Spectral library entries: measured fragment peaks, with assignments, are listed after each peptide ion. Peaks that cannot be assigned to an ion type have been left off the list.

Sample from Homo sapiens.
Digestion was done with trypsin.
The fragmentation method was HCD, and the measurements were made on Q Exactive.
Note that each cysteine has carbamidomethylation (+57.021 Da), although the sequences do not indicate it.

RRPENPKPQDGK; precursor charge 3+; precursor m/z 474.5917
129.102   559 y1-H2O+
130.086   173 y1-NH3+
147.113   214 y1+
157.108   68 b2++
186.124   154 y2-H2O+
187.107   95 y2-NH3+
204.134   885 y2+
226.119   144 internal PQ
226.155   208 internal PK
254.161   57 internal RP
270.156   143 b4++
296.183   63 b2-NH3+
319.161   229 y3+
327.177   260 b5++
341.146   220 internal PEN
375.706   75 b6++
398.169   51 internal PQDG
431.240   79 b7-NH3++
439.752   654 b7++
468.588   614 parent-H2O+++
488.276   65 b8++
522.279   98 b4-NH3+
526.266   53 y5-H2O+
539.306   93 b4+
543.794   70 b9-NH3++
544.273   407 y5+
552.307   316 b9++
601.307   223 b10-NH3++
609.821   1000 b10++
629.821   106 b11-NH3++
636.322   279 b5-NH3+
638.331   250 b11++
653.346   65 b5+
750.408   72 b6+
861.464   87 b7-NH3+
Confidence: confident